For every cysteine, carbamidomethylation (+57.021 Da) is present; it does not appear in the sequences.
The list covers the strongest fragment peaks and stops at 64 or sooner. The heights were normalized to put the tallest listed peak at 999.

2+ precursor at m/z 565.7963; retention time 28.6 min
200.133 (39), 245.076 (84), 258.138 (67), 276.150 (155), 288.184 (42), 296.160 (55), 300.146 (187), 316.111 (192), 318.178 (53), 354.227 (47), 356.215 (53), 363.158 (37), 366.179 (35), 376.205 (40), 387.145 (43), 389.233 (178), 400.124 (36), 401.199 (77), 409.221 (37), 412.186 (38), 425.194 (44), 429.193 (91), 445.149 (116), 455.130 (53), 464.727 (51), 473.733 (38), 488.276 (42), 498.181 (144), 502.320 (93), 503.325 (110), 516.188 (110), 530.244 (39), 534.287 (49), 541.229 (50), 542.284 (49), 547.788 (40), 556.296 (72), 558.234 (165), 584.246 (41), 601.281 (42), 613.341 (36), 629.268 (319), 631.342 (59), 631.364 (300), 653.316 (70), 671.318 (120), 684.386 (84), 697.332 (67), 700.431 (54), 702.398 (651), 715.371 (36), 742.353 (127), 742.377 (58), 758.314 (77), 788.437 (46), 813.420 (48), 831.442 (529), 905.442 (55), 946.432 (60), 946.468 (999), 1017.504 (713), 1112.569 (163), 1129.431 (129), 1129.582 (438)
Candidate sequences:
  LADEAELIEK, probability 0.99
Modifications: none; Elemental formula: C49H83N11O19; Calculated mass: 1129.5867 Da; Precursor mass error: -7.6 ppm; Share of listed intensity explained: 62%; Cleavages seen: 8 of 9
Peaks accounted for: 245.076 = internal DE, 258.138 = y2-H2O, 276.150 = y2, 316.111 = internal ADE, 356.215 = internal ELI, 387.145 = internal ADEA, 389.233 = y3, 401.199 = a4, 429.193 = b4, 445.149 = internal DEAE, 464.727 = y8-H2O^2, 473.733 = y8^2, 502.320 = y4, 601.281 = a6, 613.341 = y5-H2O, 629.268 = b6, 631.364 = y5, 684.386 = y6-H2O, 702.398 = y6, 742.353 = b7, 813.420 = y7-H2O, 831.442 = y7, 946.468 = y8, 1017.504 = y9

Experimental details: Protein digestion was performed with trypsin.